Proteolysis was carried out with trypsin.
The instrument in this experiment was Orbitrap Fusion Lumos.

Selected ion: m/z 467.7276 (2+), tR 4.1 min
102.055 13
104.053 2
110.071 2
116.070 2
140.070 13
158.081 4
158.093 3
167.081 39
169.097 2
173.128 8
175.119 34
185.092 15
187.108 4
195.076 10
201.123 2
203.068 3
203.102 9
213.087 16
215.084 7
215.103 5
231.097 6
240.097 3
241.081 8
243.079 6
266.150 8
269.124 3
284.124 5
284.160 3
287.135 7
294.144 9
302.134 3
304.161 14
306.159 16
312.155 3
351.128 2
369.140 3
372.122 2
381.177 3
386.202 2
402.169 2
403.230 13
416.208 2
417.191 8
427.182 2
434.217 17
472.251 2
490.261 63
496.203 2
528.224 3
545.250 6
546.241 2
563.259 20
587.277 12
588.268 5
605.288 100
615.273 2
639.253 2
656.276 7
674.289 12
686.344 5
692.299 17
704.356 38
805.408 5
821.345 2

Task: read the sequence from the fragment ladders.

Precursor m/z 467.7276, charge 2+, neutral mass 933.441 Da.

The y ions, taken from the C-terminus, build up from water plus a proton (19.018):
y1 175.119: +156.101 = R
y2 304.161: +129.042 = E
y3 403.230: +99.069 = V
y4 490.261: +87.031 = S
y5 605.288: +115.027 = D
y6 704.356: +99.068 = V
y7 805.408: +101.052 = T
From the last y ion to the whole peptide (MH+): 129.04 = E

The sequence assigned to this spectrum is ETVDSVER, and its computed mass is 933.440 Da.

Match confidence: 99%
Peaks accounted for: a1 at 102.055 | y1-NH3 at 158.093 | SV-H2O internal at 169.097 | TV-CO internal at 173.128 | y1 at 175.119 | SV internal at 187.108 | TV internal at 201.123 | DS internal at 203.068 | a2 at 203.102 | b2-H2O at 213.087 | VD internal at 215.103 | b2 at 231.097 | VDS-H2O internal at 284.124 | y2-NH3 at 287.135 | y5-H2O++ at 294.144 | VDS internal at 302.134 | y2 at 304.161 | b3-H2O at 312.155 | y3-NH3 at 386.202 | y3 at 403.230 | b4-H2O at 427.182 | y4-H2O at 472.251 | y4 at 490.261 | y5-H2O at 587.277 | y5-NH3 at 588.268 | y5 at 605.288 | y6-H2O at 686.344 | y6 at 704.356 | y7 at 805.408